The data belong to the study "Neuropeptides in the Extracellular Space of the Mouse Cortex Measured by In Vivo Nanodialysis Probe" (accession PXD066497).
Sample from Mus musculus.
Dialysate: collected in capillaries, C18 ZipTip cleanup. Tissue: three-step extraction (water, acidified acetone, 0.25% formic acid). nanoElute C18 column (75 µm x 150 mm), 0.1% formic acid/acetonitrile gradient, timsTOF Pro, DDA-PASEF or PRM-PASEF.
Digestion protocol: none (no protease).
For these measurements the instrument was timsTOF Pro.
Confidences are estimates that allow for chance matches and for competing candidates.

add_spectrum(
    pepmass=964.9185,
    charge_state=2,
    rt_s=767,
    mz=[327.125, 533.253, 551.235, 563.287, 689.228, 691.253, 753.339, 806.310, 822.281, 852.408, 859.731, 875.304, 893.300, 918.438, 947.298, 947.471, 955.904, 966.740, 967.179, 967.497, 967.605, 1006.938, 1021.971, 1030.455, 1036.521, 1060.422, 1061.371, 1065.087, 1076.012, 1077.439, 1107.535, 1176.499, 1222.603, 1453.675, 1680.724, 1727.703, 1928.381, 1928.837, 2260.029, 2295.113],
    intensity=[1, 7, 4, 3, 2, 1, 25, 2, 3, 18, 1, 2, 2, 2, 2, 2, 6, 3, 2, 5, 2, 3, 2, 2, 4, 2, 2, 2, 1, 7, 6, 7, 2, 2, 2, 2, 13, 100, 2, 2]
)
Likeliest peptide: MADGTCQDAAIVGYKDSPS, good
Calculated monoisotopic mass: 1927.8292 Da; Explained intensity: 74%; Bonds covered: 7 of 18; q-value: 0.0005; Species: Mus musculus; Neutral mass: 1927.822 Da
Ions assigned:
1928.837	parent
753.339	y_7
852.408	y_8
1176.499	b_12
533.253	y_5
1077.439	b_11
955.904	parent-H2O 2+
1036.521	y_10
822.281	b_8
1060.422	b_11-NH3
1453.675	y_14
947.471	y_9-H2O
689.228	b_7-H2O
1222.603	y_12
893.300	b_9
875.304	b_9-H2O